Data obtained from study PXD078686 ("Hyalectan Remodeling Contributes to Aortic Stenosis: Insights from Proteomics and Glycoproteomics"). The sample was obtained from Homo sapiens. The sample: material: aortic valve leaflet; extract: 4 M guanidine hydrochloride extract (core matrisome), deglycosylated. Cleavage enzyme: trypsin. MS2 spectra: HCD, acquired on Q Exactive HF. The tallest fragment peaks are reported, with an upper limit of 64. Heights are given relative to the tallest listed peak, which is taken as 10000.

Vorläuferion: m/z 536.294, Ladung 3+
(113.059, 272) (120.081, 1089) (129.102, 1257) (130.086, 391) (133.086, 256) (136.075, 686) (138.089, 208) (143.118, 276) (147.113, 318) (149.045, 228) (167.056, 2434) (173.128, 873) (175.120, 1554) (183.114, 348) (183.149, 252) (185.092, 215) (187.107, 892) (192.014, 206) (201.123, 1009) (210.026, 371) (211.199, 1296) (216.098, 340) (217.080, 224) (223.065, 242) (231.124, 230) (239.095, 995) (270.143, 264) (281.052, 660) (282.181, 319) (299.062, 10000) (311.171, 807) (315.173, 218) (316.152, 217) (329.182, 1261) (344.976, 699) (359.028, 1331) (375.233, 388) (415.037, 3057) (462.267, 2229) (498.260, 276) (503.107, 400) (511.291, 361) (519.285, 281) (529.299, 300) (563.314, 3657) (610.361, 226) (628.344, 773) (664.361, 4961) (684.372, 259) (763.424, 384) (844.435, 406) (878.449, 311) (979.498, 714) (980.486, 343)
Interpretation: LSQLSVTDVTTSSLR [near certain, 99%]
Modified residues: none
Elemental formula: C67H119N19O26
Cleavages seen: 11 of 14
Observed mass: 1605.860 Da
Residues whose order the peaks leave open: L1-S2, L4-S5, S13-L14
Fragment annotation: y1 +R 175.120, y3 +SL 375.233, y4 +S 462.267, y5 +T 563.314, y6 +T 664.361, y7 +V 763.424, y8 +D 878.449, y9 +T 979.498, b2 +LS 201.123, b3 +Q 329.182, b5 +LS 529.299, b8 +VTD 844.435, b2-H2O 183.114, b3-H2O 311.171, b5-H2O 511.291, b6-H2O 610.361, a2 173.128, int(VTD) 316.152